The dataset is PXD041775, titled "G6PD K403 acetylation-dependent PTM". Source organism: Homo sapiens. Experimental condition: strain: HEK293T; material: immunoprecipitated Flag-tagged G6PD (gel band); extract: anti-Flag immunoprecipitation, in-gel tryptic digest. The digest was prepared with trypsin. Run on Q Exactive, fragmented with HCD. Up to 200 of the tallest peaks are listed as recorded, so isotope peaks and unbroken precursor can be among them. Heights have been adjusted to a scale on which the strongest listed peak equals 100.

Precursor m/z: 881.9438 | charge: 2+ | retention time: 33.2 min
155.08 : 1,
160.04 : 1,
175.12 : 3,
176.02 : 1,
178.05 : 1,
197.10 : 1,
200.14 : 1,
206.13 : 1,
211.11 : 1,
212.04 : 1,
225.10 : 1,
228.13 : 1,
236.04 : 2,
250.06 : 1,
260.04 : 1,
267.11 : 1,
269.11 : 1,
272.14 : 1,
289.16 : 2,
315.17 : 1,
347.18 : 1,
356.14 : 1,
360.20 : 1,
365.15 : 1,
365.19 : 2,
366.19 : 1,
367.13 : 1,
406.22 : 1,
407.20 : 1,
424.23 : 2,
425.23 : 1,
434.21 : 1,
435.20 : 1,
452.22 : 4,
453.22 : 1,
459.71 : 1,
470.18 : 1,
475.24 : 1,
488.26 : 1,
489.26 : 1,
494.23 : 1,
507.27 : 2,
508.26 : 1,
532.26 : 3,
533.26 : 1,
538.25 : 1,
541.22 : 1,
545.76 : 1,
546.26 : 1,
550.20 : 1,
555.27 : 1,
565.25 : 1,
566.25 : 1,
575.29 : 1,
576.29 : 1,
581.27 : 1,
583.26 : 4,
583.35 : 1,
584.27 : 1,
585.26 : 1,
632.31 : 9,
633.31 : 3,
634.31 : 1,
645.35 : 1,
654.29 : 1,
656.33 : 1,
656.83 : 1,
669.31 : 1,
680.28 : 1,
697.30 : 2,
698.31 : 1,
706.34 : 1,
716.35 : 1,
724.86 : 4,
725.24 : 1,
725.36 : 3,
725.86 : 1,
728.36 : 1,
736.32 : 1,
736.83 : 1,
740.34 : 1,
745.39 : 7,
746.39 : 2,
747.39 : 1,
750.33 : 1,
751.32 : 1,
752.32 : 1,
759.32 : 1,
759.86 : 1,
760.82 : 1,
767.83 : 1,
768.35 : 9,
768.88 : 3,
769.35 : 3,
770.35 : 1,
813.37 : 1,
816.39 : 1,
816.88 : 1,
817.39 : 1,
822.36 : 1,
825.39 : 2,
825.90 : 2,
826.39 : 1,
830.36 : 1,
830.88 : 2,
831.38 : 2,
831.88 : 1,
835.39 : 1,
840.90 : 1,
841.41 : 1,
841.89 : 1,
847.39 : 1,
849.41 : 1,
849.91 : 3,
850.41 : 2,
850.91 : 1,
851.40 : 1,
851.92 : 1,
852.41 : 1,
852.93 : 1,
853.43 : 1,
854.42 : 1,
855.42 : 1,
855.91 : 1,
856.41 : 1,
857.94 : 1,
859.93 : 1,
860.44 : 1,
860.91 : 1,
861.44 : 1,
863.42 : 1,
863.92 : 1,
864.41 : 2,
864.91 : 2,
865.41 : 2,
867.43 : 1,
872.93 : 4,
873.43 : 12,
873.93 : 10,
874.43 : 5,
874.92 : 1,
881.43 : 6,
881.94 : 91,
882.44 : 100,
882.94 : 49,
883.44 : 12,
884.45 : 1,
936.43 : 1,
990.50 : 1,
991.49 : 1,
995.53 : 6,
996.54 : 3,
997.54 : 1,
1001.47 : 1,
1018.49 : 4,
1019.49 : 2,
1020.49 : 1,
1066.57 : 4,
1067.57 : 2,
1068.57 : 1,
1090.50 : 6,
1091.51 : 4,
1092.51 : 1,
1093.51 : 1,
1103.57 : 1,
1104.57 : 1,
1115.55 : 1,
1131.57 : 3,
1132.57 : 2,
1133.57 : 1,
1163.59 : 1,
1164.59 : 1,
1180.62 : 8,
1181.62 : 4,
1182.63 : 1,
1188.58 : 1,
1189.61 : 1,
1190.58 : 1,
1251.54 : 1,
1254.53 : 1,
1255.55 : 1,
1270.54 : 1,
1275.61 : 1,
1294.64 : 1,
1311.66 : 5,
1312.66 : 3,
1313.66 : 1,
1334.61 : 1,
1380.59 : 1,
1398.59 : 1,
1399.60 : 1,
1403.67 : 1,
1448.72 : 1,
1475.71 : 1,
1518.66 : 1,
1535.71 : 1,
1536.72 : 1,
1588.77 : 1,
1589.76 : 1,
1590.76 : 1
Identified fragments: 175.12: y1; 197.10: SH-CO internal; 200.14: a2; 211.11: b2-NH3; 225.10: SH internal; 228.13: b2; 269.11: HM internal; 272.14: y2-NH3; 289.16: y2; 315.17: b3; 356.14: SHM internal; 360.20: y3; 424.23: a4; 425.23: a4 isotope; 434.21: b4-H2O; 435.20: b4-NH3; 452.22: b4; 453.22: b4 isotope; 470.18: NSHM internal; 488.26: y4; 489.26: y4 isotope; 555.27: a5; 565.25: b5-H2O; 575.29: y5; 576.29: y5 isotope; 583.26: b5; 584.27: b5 isotope; 632.31: y6; 633.31: y6 isotope; 634.31: y6 2nd isotope; 656.33: y12^2; 669.31: a6; 680.28: b6-NH3; 697.30: b6; 698.31: b6 isotope; 716.35: y13-NH3^2; 724.86: y13^2; 725.36: y13^2 isotope; 725.86: y13^2 2nd isotope; 728.36: y7-NH3; 745.39: y7; 746.39: y7 isotope; 747.39: y7 2nd isotope; 750.33: b7-H2O; 751.32: b7-NH3; 752.32: b7-NH3 isotope; 759.86: y14-NH3^2; 768.35: b7; 769.35: b7 isotope; 816.39: y15-H2O^2; 816.88: y15-NH3^2; 817.39: y15-NH3^2 isotope; 825.39: y15^2; 825.90: y15^2 isotope; 863.42: b8-H2O; 864.41: b8-NH3; 865.41: b8-NH3 isotope; 872.93: prec-H2O^2; 873.43: prec-NH3^2; 873.93: prec-NH3^2 isotope; 874.43: prec-NH3^2 2nd isotope; 874.92: prec-NH3^2 3rd isotope; 881.94: prec^2; 882.44: prec^2 isotope; 882.94: prec^2 2nd isotope; 883.44: prec^2 3rd isotope; 995.53: y9; 996.54: y9 isotope; 997.54: y9 2nd isotope; 1001.47: b9-NH3; 1018.49: b9; 1019.49: b9 isotope; 1020.49: b9 2nd isotope; 1066.57: y10; 1067.57: y10 isotope; 1068.57: y10 2nd isotope; 1103.57: a10; 1131.57: b10; 1132.57: b10 isotope; 1133.57: b10 2nd isotope; 1163.59: y11-NH3; 1164.59: y11-NH3 isotope; 1180.62: y11; 1181.62: y11 isotope; 1182.63: y11 2nd isotope; 1188.58: b11; 1275.61: b12; 1294.64: y12-NH3; 1311.66: y12; 1312.66: y12 isotope; 1313.66: y12 2nd isotope; 1403.67: b13; 1448.72: y13; 1588.77: b15; 1589.76: b15 isotope; 1590.76: b15 2nd isotope
Assignment: LNSHMNALHLGSQANR [0.99]
Molecular formula: C72H119N27O23S | Theoretical neutral mass: 1761.8693 Da | Precursor mass error: +2.1 ppm | Explained intensity: 84% | Measured neutral mass: 1761.873 Da